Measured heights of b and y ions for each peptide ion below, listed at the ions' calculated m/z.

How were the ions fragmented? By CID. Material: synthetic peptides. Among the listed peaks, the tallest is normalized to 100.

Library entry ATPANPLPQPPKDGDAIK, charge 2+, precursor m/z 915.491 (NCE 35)
331.2340 / 9 = y3
446.2609 / 23 = y4
455.2249 / 5 = b5
503.2824 / 16 = y5
534.7878 / 2 = y10^2
552.2776 / 2 = b6
583.3142 / 5 = y11^2
618.3093 / 9 = y6
639.8563 / 2 = y12^2
664.3539 / 2 = b13^2
665.3617 / 14 = b7
688.3826 / 21 = y13^2
745.4041 / 16 = y14^2
746.4043 / 2 = y7
750.3781 / 5 = b15^2
780.9227 / 2 = y15^2
785.8966 / 2 = b16^2
829.4490 / 93 = y16^2
842.4387 / 16 = b17^2
843.4570 / 12 = y8
879.9729 / 16 = y17^2
890.4730 / 14 = b9
940.5098 / 53 = y9
987.5258 / 5 = b10
1068.5684 / 5 = y10
1084.5786 / 19 = b11
1165.6212 / 100 = y11
1212.6736 / 5 = b12
1278.7052 / 5 = y12
1327.7004 / 23 = b13
1375.7579 / 51 = y13
1384.7219 / 26 = b14
1489.8009 / 5 = y14
1499.7489 / 14 = b15
1570.7860 / 2 = b16
1683.8701 / 5 = b17

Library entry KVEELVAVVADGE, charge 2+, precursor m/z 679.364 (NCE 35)
205.0819 / 2 = y2
320.1089 / 6 = y3
349.7078 / 1 = b6^2
357.2133 / 1 = b3
391.1460 / 14 = y4
434.7606 / 2 = b8^2
484.2948 / 3 = b9^2
486.2558 / 2 = b4
490.2144 / 67 = y5
519.8134 / 3 = b10^2
577.3268 / 2 = b11^2
589.2828 / 12 = y6
599.3399 / 8 = b5
605.8375 / 16 = b12^2
660.3199 / 23 = y7
698.4083 / 34 = b6
759.3883 / 7 = y8
769.4454 / 15 = b7
868.5139 / 100 = b8
872.4724 / 3 = y9
967.5823 / 44 = b9
1001.5150 / 2 = y10
1038.6194 / 11 = b10
1153.6464 / 5 = b11
1210.6677 / 3 = b12

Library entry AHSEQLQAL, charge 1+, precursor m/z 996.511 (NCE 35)
425.1779 / 2 = b4
444.2816 / 1 = y4
553.2365 / 9 = b5
572.3402 / 2 = y5
666.3206 / 25 = b6
788.4149 / 3 = y7
794.3792 / 60 = b7
865.4163 / 100 = b8
925.4738 / 2 = y8

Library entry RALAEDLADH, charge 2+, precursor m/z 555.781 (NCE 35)
156.0768 / 2 = y1
228.1455 / 2 = b2
271.1037 / 17 = y2
328.6718 / 4 = b6^2
341.2296 / 1 = b3
342.1408 / 7 = y3
385.2138 / 3 = b7^2
412.2667 / 3 = b4
420.7323 / 1 = b8^2
442.2114 / 2 = y8^2
455.2249 / 30 = y4
478.2458 / 3 = b9^2
541.3093 / 9 = b5
570.2518 / 5 = y5
656.3362 / 52 = b6
699.2944 / 2 = y6
769.4203 / 17 = b7
770.3315 / 8 = y7
840.4574 / 37 = b8
883.4156 / 3 = y8
954.4527 / 3 = y9
955.4843 / 100 = b9

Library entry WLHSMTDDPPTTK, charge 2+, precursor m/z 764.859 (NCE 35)
437.2296 / 4 = b3
446.2609 / 1 = y4
524.2616 / 2 = b4
543.3137 / 100 = y5
615.2770 / 23 = y11^2
655.3021 / 4 = b5
658.3406 / 4 = y6
671.8190 / 1 = y12^2
756.3497 / 14 = b6
871.3767 / 6 = b7
874.4153 / 4 = y8
986.4036 / 77 = b8
1005.4557 / 3 = y9
1092.4878 / 7 = y10
1229.5466 / 2 = y11

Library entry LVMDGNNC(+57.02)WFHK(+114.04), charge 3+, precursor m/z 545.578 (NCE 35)
213.1598 / 6 = b2
588.7538 / 3 = y8^2
646.2673 / 5 = y9^2
711.7875 / 100 = y10^2
731.3624 / 1 = y4
761.3217 / 3 = y11^2

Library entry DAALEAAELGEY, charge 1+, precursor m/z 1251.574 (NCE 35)
500.2351 / 3 = b5
571.2722 / 7 = b6
610.2719 / 2 = y5
642.3093 / 9 = b7
681.3090 / 3 = y6
752.3461 / 3 = y7
771.3519 / 32 = b8
881.3887 / 2 = y8
884.4360 / 62 = b9
941.4575 / 34 = b10
994.4728 / 1 = y9
1065.5099 / 1 = y10
1070.5000 / 100 = b11

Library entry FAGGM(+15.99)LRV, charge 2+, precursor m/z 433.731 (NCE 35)
219.1128 / 34 = b2
274.1874 / 3 = y2
276.1343 / 4 = b3
324.6785 / 5 = y6^2
333.1557 / 2 = b4
360.1971 / 6 = y7^2
375.1918 / 15 = b7^2
387.2714 / 4 = y3
480.1911 / 2 = b5
534.3068 / 2 = y4
591.3283 / 5 = y5
593.2752 / 1 = b6
648.3497 / 100 = y6
719.3868 / 9 = y7

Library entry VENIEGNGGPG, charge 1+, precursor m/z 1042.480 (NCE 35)
401.1779 / 4 = y5
456.2453 / 6 = b4
458.1994 / 30 = y6
585.2878 / 23 = b5
587.2420 / 34 = y7
642.3093 / 15 = b6
700.3260 / 15 = y8
756.3522 / 36 = b7
813.3737 / 45 = b8
814.3690 / 34 = y9
870.3952 / 100 = b9
943.4116 / 2 = y10
967.4479 / 9 = b10